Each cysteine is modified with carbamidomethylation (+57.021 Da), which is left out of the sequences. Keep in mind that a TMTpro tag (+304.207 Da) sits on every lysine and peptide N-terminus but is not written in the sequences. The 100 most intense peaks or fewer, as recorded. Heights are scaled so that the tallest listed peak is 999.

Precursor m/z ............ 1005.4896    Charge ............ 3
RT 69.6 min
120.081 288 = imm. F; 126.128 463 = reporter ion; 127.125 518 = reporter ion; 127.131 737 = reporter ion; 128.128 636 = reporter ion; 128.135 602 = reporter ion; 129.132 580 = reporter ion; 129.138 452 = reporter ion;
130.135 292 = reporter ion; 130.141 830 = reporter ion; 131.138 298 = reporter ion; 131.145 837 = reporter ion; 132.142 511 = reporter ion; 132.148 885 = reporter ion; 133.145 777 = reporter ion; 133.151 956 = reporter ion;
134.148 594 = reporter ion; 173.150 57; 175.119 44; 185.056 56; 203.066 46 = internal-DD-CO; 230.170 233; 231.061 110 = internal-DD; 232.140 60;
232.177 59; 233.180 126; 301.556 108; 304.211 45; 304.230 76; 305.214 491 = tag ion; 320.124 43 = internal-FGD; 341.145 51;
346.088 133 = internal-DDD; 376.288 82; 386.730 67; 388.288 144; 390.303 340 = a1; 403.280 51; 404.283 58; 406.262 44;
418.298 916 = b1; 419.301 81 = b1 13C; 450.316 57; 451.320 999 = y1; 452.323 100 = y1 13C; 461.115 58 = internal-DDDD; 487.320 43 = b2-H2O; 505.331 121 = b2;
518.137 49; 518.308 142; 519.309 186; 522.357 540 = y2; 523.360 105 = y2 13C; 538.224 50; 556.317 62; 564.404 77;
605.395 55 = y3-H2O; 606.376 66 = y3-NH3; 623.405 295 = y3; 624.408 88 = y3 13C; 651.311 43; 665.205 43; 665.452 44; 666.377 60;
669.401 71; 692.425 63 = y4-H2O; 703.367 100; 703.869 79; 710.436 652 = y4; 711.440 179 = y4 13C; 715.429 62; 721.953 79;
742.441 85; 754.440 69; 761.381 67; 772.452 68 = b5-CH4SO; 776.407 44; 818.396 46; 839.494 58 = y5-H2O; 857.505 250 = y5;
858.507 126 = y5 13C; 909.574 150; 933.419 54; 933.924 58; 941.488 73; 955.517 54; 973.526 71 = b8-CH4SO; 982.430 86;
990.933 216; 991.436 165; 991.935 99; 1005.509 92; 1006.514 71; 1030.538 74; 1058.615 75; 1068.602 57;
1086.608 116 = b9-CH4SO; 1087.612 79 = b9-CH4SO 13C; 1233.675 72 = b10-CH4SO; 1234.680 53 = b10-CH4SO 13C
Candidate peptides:
* LSM[+15.9949]PSGGSLFGDDDDDDLFSTAK - probable, 90%
Molecular formula: C117[13C]14H202N26[15N]4O48S; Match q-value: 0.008

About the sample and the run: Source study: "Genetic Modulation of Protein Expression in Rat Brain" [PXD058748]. Source organism: Rattus norvegicus. Sample details: material: whole brain. The sample was digested using trypsin. Instrument = Orbitrap Fusion; fragmentation = HCD.